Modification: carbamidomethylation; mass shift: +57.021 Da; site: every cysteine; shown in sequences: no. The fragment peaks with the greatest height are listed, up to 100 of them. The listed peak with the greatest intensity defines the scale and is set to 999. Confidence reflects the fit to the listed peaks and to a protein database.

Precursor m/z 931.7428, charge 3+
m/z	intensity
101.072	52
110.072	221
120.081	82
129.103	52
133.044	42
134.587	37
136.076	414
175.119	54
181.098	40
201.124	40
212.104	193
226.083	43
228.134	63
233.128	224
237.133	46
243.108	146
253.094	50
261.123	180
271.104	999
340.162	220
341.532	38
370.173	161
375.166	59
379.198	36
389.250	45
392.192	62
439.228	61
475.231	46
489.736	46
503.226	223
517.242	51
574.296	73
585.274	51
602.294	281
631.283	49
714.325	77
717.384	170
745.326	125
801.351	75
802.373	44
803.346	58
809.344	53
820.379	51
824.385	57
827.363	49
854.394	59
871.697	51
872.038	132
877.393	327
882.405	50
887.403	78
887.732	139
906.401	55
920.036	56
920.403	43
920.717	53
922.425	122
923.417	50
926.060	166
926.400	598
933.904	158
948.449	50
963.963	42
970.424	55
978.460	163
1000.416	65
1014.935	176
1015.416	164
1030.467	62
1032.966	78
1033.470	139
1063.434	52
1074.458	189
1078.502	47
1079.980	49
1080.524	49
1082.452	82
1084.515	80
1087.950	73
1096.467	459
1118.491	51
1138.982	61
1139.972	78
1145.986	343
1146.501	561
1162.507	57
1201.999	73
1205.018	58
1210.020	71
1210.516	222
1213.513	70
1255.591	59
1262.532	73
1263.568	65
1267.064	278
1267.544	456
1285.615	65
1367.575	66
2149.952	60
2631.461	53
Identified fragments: 271.104: y2 +HD, 370.173: y3 +V, 517.242: y4 +F, 631.283: y5 +N, 745.326: y6 +N, 1074.458: y9 +SNQ, 1014.935: y16^2+, 1096.467: y17^2+ +Y, 1145.986: y18^2+ +V, 1210.020: y19^2+ +Q, 261.123: b2 +YP, 375.166: b3 +N, 503.226: b4 +Q, 602.294: b5 +V, 1084.515: b8 +YYR, 714.325: b11^2+ +PMD, 1138.982: b18^2+, 253.094: y2-18, 1087.950: y17-17^2+, 243.108: b2-18, 585.274: b5-17, 233.128: a2, 475.231: a4, 574.296: a5, 926.060: parent-17^3+, 212.104: internal-PN, 228.134: internal-QV, 237.133: internal-VH, 340.162: internal-PNQ, 439.228: internal-PNQV, 101.072: Q immonium, 110.072: H immonium, 120.081: F immonium, 136.076: Y immonium
Candidate sequences:
  YPNQVYYRPMDEYSNQNNFVHD, 99%
Precursor mass error: +5.0 ppm | Intensity explained: 47% | Backbone bonds with an ion: 13 of 21 | Observed mass: 2792.207 Da

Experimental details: Derived from Homo sapiens. Recorded for this sample: material: FFPE prostate tissue; extract: whole cell protein extract; method: super-SILAC spike-in, SAX fractionation, Q Exactive. For these spectra the fragmentation method was HCD.